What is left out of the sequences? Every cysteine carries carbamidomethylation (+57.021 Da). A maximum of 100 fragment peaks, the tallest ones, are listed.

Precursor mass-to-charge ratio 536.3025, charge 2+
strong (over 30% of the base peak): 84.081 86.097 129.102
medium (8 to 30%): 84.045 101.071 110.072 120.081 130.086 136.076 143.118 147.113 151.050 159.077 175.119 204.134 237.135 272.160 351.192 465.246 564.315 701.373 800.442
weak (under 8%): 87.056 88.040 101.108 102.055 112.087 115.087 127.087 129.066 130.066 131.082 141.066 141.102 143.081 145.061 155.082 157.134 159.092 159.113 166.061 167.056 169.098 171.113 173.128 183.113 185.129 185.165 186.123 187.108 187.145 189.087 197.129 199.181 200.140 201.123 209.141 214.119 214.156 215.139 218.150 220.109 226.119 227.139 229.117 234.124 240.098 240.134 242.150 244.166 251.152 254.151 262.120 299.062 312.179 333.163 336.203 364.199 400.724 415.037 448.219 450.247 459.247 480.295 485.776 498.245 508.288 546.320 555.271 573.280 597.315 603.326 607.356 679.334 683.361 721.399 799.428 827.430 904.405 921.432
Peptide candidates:
1. TGIVHVNFGK (prob. 0.99)
Modified residues: none
Chemical formula: C49H78N14O13
Calculated monoisotopic mass: 1070.5873 Da
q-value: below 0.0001
Protein match: Large ribosomal subunit protein uL1c (rpl1, A0T0C1)
Neutral mass: 1070.590 Da
Order taken from the database: none
Fragment annotation:
immonium K-NH3 84.081
immonium L/I 86.097
immonium N 87.056
immonium K 101.108
immonium H 110.072
immonium F 120.081
y1-H2O 129.102
y1-NH3 130.086
a2 131.082
b2-H2O 141.066
internal-GI-CO 143.118
y1 147.113
b2 159.077
internal-GI 171.113
y2-H2O 186.123
y2-NH3 187.108
y2 204.134
internal-VH-CO 209.141
internal-VN 214.119
internal-NF-CO 234.124
internal-VH 237.135
a3 244.166
b3-H2O 254.151
internal-NF 262.120
b3 272.160
internal-VHV 336.203
y6++ 351.192
y7++ 400.724
y4-NH3 448.219
internal-VHVN 450.247
y4 465.246
a5 480.295
y9++ 485.776
internal-HVNF 498.245
b5 508.288
y5 564.315
b6 607.356
y6 701.373
b7 721.399
y7 800.442

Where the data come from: Sample origin: Phaeodactylum tricornutum. Conditions of this sample: material: cells. Digestion enzyme: trypsin. Instrument of acquisition: Q Exactive Plus.